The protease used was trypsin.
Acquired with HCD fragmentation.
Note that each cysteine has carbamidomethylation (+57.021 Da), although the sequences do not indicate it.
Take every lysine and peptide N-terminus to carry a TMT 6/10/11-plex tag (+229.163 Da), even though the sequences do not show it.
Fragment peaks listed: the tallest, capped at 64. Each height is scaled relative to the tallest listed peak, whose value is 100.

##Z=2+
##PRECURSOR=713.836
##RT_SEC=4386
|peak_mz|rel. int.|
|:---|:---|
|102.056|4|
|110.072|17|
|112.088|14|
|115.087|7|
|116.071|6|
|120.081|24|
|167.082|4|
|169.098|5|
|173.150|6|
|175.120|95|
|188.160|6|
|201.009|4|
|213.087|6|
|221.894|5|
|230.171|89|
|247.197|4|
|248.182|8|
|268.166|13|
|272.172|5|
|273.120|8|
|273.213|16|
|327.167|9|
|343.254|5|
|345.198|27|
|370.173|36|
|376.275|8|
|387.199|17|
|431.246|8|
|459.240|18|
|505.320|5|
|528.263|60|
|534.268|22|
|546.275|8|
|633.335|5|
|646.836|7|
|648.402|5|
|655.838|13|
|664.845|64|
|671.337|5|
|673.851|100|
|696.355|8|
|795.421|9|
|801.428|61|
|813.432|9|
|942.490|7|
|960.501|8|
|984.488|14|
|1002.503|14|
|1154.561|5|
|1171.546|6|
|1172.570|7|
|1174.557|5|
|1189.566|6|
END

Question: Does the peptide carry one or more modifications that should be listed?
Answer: Yep: phosphorylation on S3.

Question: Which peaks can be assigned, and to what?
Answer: {"175.120": "y1", "387.199": "y3", "534.268": "y4", "633.335": "y5", "801.428": "y7", "345.198": "b1", "459.240": "b2", "273.120": "y2-NH3", "370.173": "y3-NH3", "984.488": "y9-H3PO4", "528.263": "b3-H3PO4", "696.355": "b5-H3PO4", "795.421": "b6-H3PO4", "942.490": "b7-H3PO4", "1154.561": "b9-H3PO4", "431.246": "a2", "664.845": "precursor-H3PO4++", "169.098": "int(PA)", "213.087": "int(PD)", "268.166": "int(PAV)", "112.088": "immonium R-NH3", "120.081": "immonium F", "230.171": "intact tag"}

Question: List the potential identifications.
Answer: DNS(ph)PAVFPDR
Assignment confidence: 99%

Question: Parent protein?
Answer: RNA polymerase II subunit A C-terminal domain phosphatase (Ctdp1, Q7TSG2), residues 728 to 737.

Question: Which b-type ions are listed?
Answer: b1 and b2.

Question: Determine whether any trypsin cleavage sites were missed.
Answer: Count: 0.